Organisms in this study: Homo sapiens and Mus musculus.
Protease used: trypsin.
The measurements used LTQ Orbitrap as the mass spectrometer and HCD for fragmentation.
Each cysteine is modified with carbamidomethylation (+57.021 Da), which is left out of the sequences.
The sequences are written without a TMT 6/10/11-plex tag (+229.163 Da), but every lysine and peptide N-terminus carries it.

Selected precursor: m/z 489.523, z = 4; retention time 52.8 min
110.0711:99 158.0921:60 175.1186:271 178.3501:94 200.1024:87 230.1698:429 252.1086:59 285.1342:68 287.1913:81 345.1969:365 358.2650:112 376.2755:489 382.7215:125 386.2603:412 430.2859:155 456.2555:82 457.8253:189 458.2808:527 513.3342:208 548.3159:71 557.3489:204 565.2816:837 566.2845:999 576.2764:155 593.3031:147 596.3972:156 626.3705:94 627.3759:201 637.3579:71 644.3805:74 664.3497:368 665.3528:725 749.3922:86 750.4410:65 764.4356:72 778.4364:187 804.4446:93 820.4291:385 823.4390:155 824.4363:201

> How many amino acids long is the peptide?
Its length is 13 residues.

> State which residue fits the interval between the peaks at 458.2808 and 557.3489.
Taking the difference yields 99.0681, in agreement with valine (V), residue mass 99.0684.

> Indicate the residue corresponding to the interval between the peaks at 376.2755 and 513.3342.
The spacing of 137.0587 matches histidine (H), whose residue mass is 137.0589.

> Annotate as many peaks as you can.
imm. H: 110.0711
whole tag: 230.1698
b1: 345.1969
y1-18: 358.2650
y1: 376.2755
y4^2: 382.7215
a2: 430.2859
y5^2: 456.2555
b2: 458.2808
y2: 513.3342
y7^2: 548.3159
b3: 557.3489
b4-18: 626.3705
y3: 627.3759
b4: 644.3805
y4: 764.4356

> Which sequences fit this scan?
- DLVSSEALFHNHK, firm

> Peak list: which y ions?
y1, y2, y3, y4, y5 and y7.